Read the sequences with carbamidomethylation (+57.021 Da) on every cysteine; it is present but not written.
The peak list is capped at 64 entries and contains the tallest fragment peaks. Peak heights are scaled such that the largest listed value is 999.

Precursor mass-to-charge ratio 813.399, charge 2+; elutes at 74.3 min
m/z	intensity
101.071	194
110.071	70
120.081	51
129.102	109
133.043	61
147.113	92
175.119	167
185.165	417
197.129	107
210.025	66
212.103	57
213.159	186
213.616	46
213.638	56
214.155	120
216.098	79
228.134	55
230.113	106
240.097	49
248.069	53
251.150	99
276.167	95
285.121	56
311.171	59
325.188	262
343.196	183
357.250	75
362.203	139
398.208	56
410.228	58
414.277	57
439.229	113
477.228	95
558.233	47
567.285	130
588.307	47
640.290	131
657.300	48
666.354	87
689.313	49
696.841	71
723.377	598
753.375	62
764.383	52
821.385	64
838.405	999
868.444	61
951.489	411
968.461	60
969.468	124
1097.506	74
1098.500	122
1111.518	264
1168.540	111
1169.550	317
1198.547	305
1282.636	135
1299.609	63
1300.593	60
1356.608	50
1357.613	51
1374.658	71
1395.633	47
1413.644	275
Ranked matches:
1) VLGGTSCIN[Deamidated]GVQYTR [firm, 99%]
Modified residues: deamidation on N9 | Formula: C68H112N20O24S | Share of listed intensity explained: 61% | Bonds covered: 13 of 14 | Precursor neutral mass: 1624.783 Da | Order not shown by the fragments: V1-L2
Fragment assignments: immonium Q (101.071); immonium C(cam) (133.043); y(1) (175.119); a(2) (185.165); b(2) (213.159); int(GGT) (216.098); int(VQ) (228.134); int(SC) (248.069); y(2) (276.167); y(3) (439.229); y(4) (567.285); b(7)-18 (657.300); y(5) (666.354); y(6) (723.377); y(7)-17 (821.385); y(7) (838.405); y(8) (951.489); y(9) (1111.518); b(12)-18 (1169.550); y(10) (1198.547); y(11) (1299.609); y(12) (1356.608); y(12) 13C (1357.613); y(13)-18 (1395.633); y(13) (1413.644)

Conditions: The origin of the sample is Dreissena rostriformis bugensis. Conditions of this sample: material: digestive gland. The proteins had been digested by trypsin. The experiment used Q Exactive HF-X as its mass spectrometer.